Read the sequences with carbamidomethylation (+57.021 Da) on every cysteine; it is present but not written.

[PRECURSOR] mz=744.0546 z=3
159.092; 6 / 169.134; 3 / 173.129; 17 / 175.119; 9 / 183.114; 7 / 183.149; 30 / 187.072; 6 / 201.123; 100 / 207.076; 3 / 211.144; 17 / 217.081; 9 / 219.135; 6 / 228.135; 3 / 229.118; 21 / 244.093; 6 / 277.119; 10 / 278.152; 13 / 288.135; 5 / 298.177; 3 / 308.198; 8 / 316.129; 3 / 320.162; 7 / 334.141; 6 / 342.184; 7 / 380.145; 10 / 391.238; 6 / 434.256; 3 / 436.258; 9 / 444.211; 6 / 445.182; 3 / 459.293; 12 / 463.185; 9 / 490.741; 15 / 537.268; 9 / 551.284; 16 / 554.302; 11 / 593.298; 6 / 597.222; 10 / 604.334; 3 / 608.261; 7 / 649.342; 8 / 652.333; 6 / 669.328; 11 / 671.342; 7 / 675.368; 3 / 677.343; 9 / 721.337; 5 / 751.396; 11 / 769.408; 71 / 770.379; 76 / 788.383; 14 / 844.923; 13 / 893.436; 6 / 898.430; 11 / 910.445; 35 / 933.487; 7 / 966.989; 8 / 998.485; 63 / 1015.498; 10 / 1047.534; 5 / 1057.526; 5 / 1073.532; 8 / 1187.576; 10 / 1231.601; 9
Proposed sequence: ISPIMLYDLHNQLEEMRK [fairly high, 90%]
Modifications: none | Formula: C98H160N26O29S2 | Error: +6.0 ppm | Cleavages seen: 9 of 17 | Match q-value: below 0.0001 | Measured neutral mass: 2229.142 Da
Peak identities:
159.092; 6 "n/a" / 169.134; 3 "n/a" / 173.129; 17 "a2" / 175.119; 9 "n/a" / 183.114; 7 "b2-H2O" / 183.149; 30 "n/a" / 187.072; 6 "n/a" / 201.123; 100 "b2" / 207.076; 3 "n/a" / 211.144; 17 "n/a" / 217.081; 9 "n/a" / 219.135; 6 "n/a" / 228.135; 3 "n/a" / 229.118; 21 "n/a" / 244.093; 6 "n/a" / 277.119; 10 "n/a" / 278.152; 13 "n/a" / 288.135; 5 "n/a" / 298.177; 3 "b3" / 308.198; 8 "n/a" / 316.129; 3 "n/a" / 320.162; 7 "n/a" / 334.141; 6 "n/a" / 342.184; 7 "internal-PIM" / 380.145; 10 "n/a" / 391.238; 6 "n/a" / 434.256; 3 "y3" / 436.258; 9 "n/a" / 444.211; 6 "n/a" / 445.182; 3 "n/a" / 459.293; 12 "n/a" / 463.185; 9 "n/a" / 490.741; 15 "n/a" / 537.268; 9 "n/a" / 551.284; 16 "n/a" / 554.302; 11 "n/a" / 593.298; 6 "n/a" / 597.222; 10 "n/a" / 604.334; 3 "n/a" / 608.261; 7 "n/a" / 649.342; 8 "b11^2" / 652.333; 6 "n/a" / 669.328; 11 "n/a" / 671.342; 7 "n/a" / 675.368; 3 "n/a" / 677.343; 9 "y16^3" / 721.337; 5 "n/a" / 751.396; 11 "n/a" / 769.408; 71 "n/a" / 770.379; 76 "n/a" / 788.383; 14 "y12^2" / 844.923; 13 "y13^2" / 893.436; 6 "n/a" / 898.430; 11 "n/a" / 910.445; 35 "y14^2" / 933.487; 7 "b8" / 966.989; 8 "y15^2" / 998.485; 63 "n/a" / 1015.498; 10 "n/a" / 1047.534; 5 "y8" / 1057.526; 5 "n/a" / 1073.532; 8 "n/a" / 1187.576; 10 "n/a" / 1231.601; 9 "n/a"

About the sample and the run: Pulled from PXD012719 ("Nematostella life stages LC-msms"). The sample was sourced from Nematostella vectensis. Enzyme used for proteolysis: trypsin. Instrument: Q Exactive (fragmentation by HCD).